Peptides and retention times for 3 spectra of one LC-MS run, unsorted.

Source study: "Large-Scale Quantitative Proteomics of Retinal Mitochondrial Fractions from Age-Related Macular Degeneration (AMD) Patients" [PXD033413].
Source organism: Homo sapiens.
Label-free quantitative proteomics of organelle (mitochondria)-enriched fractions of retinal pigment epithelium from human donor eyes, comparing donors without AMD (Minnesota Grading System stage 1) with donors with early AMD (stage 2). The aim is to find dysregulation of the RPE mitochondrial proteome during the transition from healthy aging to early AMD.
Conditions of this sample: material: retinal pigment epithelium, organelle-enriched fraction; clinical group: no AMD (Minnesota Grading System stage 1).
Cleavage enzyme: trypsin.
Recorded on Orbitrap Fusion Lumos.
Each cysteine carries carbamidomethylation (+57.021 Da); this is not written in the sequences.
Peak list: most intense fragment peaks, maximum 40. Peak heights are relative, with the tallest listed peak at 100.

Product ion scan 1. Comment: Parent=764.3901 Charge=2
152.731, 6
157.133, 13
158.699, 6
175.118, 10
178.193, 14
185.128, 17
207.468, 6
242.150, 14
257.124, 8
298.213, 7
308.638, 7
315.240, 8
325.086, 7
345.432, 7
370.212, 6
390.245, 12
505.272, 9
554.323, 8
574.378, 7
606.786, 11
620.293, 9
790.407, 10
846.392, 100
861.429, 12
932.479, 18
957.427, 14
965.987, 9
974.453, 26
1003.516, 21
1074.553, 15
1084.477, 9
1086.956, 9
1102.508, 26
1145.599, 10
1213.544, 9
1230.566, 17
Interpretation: ALLQQQPEDDSKR, very strong
Assigned peaks:
y1 +R: 175.118
y3 +SK: 390.245
y4 +D: 505.272
y5 +D: 620.293
y7 +PE: 846.392
y8 +Q: 974.453
y9 +Q: 1102.508
y10 +Q: 1230.566
b2 +AL: 185.128
b3 +L: 298.213
b5 +QQ: 554.323
y8-NH3: 957.427
y10-NH3: 1213.544
y10-H2O(2+): 606.786
a2: 157.133
internal LQ: 242.150
internal QQ: 257.124
RT (min): 25.8

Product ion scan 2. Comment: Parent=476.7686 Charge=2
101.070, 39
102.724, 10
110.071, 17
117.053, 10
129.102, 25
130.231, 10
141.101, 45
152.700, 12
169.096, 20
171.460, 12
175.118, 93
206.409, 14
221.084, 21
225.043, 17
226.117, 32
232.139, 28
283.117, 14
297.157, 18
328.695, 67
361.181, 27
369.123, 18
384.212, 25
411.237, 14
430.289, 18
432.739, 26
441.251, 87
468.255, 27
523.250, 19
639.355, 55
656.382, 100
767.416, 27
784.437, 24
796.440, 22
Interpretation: APQPEVRR, very strong
Assigned peaks:
y1 +R: 175.118
y3 +VR: 430.289
y5 +PE: 656.382
y5(2+): 328.695
y6 +Q: 784.437
y7(2+) +P: 441.251
b2 +AP: 169.096
b3 +Q: 297.157
b5 +PE: 523.250
y5-NH3: 639.355
y6-NH3: 767.416
y6-NH3(2+): 384.212
y7-NH3(2+): 432.739
a2: 141.101
p-NH3(2+): 468.255
internal PQ: 226.117
immonium Q: 101.070
RT (min): 20.5

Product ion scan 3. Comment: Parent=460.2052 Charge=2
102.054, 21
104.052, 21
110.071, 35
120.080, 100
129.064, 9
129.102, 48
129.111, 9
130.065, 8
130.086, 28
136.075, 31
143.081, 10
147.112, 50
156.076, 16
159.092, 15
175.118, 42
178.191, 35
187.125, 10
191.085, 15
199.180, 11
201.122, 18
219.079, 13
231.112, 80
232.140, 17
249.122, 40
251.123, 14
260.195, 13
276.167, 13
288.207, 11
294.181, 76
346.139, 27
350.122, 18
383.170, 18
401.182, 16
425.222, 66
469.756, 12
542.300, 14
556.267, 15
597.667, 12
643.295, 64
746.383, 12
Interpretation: EFSMMFK, very strong
Assigned peaks:
y1 +K: 147.112
y2 +F: 294.181
y3 +M: 425.222
y4 +M: 556.267
y5 +S: 643.295
y1-H2O: 129.102
y1-NH3: 130.086
b3-H2O: 346.139
a1: 102.054
a2: 249.122
internal SM-CO: 191.085
internal SM: 219.079
internal SMM: 350.122
immonium M: 104.052
immonium F: 120.080
RT (min): 75.9